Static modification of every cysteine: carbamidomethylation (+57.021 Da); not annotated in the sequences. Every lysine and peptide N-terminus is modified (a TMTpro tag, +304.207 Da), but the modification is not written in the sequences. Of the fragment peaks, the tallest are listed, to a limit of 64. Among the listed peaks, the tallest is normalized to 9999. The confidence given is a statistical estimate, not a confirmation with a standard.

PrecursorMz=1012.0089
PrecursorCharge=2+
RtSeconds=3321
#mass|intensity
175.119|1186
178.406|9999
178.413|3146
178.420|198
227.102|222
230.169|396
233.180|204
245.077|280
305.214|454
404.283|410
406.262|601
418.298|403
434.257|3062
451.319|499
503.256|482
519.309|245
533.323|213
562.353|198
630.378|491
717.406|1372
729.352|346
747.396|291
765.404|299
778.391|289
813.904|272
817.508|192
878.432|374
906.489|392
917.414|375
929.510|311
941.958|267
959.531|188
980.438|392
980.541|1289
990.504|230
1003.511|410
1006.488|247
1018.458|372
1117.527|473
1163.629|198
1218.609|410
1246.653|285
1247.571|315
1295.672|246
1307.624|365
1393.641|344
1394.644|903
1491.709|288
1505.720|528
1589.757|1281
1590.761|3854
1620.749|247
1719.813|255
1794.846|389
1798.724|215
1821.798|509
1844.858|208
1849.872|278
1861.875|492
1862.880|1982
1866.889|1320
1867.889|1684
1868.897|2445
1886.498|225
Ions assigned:
175.12	y1
503.26	y4
729.35	y6
917.41	y8
1018.46	y9
1117.53	y10
1393.64	y12
1589.76	y14
434.26	b1
630.38	b3
906.49	b5
1163.63	b8
406.26	a1
305.21	intact tag
First choice: EPVFEVTGMPENVDR
Confidence: 99%
Molecular formula: C82[13C]7H140N20[15N]2O29S
Calculated monoisotopic mass: 2022.0053 Da
Precursor mass error: -1.0 ppm
Explained intensity: 20%
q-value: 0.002

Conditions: The specimen is from Homo sapiens. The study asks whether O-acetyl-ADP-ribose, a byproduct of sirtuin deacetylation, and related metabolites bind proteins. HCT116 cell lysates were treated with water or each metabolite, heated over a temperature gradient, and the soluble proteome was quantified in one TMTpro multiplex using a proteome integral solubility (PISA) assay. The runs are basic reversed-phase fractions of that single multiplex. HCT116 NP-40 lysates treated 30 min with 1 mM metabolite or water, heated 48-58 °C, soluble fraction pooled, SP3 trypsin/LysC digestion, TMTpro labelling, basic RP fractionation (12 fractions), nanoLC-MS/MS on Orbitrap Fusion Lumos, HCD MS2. Sample details: strain: HCT116; material: cell lysate; extract: soluble fraction after 48-58 °C heat gradient; multiplexed treatments: water control, O-acetyl-ADP-ribose, ADP-ribose, nicotinamide, NAD, AMP (1 mM each). Proteolysis was carried out with trypsin. Tandem mass spectra were obtained on Orbitrap Fusion Lumos by means of HCD fragmentation.